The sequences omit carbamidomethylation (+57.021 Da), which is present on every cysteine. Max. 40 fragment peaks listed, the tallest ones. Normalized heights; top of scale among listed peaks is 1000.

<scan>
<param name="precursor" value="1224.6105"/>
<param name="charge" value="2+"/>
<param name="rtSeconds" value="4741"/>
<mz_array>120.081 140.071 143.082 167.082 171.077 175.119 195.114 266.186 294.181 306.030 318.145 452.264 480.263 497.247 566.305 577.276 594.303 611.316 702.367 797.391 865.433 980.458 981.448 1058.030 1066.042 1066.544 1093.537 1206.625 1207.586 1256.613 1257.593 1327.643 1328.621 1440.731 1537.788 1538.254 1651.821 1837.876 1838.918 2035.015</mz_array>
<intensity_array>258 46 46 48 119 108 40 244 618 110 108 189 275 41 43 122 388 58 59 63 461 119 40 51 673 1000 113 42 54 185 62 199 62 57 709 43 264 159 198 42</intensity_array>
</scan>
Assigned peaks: y1 175.119, y5 702.367, y6 865.433, y7 980.458, y8 1093.537, y9 1256.613, y10 1327.643, y11 1440.731, y12 1537.788, y13 1651.821, y14 1837.876, y17++ 1066.042, b2 171.077, b3 318.145, b6 611.316, b7 797.391, a2 143.082, int. PP 195.114, int. PPV 294.181, int. PPVW 480.263, int. PPVWN 594.303, imm(F) 120.081, y17++ 13C 1066.544
Sequences that fit:
- (ac)-GAFPPVWNPIAYLDYNNLWR [80%]
Neutral mass: 2447.206 Da

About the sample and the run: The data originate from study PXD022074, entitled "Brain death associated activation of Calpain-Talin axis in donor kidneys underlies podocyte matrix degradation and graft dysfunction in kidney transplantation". Material from Homo sapiens was analysed. The sample: run type: fraction series; material: kidney cortex biopsy, pooled; fraction: gel slice 12. The enzyme used for digestion was trypsin. Note that the instrument was Q Exactive HF.